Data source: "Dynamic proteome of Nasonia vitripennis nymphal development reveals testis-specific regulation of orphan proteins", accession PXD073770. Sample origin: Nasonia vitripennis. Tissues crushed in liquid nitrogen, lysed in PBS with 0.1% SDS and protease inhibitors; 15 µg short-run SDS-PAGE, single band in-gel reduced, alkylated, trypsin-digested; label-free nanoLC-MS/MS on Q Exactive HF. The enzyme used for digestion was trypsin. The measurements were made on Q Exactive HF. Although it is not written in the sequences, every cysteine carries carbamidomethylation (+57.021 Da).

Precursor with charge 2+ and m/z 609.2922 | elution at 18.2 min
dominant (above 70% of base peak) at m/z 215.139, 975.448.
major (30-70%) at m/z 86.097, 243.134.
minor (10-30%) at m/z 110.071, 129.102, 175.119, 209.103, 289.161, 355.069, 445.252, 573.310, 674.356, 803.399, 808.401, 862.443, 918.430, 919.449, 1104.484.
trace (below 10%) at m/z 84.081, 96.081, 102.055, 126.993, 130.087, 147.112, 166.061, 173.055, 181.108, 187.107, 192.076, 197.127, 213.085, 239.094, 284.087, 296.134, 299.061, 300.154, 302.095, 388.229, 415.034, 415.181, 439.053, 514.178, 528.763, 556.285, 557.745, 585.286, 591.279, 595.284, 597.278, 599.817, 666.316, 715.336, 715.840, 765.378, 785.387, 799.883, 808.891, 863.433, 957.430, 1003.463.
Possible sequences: {"LEGDETQGVNR": "99%"}
Calculated mass: 1216.5684 Da | Error: +1.2 ppm | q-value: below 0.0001 | Precursor neutral mass: 1216.570 Da
Identified fragments: {"Imm-L/I": 86.097, "Imm-E": 102.055, "internal-GD": 173.055, "y1": 175.119, "a2": 215.139, "b2": 243.134, "internal-EGD-H2O": 284.087, "y2": 289.161, "b3": 300.154, "internal-EGD": 302.095, "y3": 388.229, "b4": 415.181, "y4": 445.252, "y5-NH3": 556.285, "y5": 573.310, "y6": 674.356, "y7-H2O": 785.387, "y7": 803.399, "y8": 918.430, "y9-H2O": 957.430, "y9": 975.448, "y10": 1104.484}